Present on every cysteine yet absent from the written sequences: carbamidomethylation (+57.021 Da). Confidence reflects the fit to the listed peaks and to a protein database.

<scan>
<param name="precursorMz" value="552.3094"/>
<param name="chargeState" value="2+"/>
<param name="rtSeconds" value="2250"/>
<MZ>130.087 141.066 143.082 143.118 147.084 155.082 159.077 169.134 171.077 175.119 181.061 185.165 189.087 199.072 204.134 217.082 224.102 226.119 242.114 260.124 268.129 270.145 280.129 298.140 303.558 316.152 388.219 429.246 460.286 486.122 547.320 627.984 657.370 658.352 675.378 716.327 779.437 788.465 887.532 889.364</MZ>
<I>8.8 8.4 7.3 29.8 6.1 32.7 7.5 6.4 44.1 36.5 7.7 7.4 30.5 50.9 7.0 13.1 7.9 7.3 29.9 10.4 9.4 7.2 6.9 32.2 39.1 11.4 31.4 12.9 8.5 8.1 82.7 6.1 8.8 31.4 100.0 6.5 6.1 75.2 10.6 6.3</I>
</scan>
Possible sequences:
* ESVIQSATIR	99%
PTMs: none; Chemical formula: C46H82N14O17; Calculated monoisotopic mass: 1102.5982 Da; Explained intensity: 64%; Neutral mass: 1102.604 Da
Assigned peaks: 141.066 -> internal SA-H2O | 159.077 -> internal SA | 175.119 -> y1 | 189.087 -> a2 | 199.072 -> b2-H2O | 217.082 -> b2 | 242.114 -> internal SAT-H2O | 260.124 -> internal SAT | 298.140 -> b3-H2O | 316.152 -> b3 | 460.286 -> y4 | 547.320 -> y5 | 657.370 -> y6-H2O | 658.352 -> y6-NH3 | 675.378 -> y6 | 788.465 -> y7 | 887.532 -> y8

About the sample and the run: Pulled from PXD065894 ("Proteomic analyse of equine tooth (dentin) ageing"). Sample source (organism): Equus caballus. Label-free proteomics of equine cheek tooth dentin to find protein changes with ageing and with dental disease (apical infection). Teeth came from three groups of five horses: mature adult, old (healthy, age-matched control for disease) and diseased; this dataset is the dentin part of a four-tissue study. Sample conditions: material: dentin. Digestion protease: trypsin. Acquired on Q Exactive HF.